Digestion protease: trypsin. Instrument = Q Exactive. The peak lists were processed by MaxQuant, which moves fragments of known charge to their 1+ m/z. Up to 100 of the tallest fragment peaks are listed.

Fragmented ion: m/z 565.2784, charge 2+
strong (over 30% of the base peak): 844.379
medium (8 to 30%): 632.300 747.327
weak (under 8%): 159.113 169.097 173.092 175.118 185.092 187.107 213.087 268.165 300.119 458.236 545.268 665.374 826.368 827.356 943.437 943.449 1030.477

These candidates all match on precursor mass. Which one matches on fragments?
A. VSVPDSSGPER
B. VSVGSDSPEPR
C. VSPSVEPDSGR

The peptide is VSVPDSSGPER (A). The number of matched b and y ions is 9 for A, 6 for B and 4 for C.

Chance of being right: 99%
Fragment matches:
175.118	y1+
458.236	y4+
545.268	y5+
632.300	y6+
747.327	y7+
844.379	y8+
943.449	y9+
1030.477	y10+
187.107	b2+
826.368	y8-H2O+
827.356	y8-NH3+
169.097	b2-H2O+
268.165	b3-H2O+
159.113	a2+
185.092	internal PD-CO
213.087	internal PD
300.119	internal PDS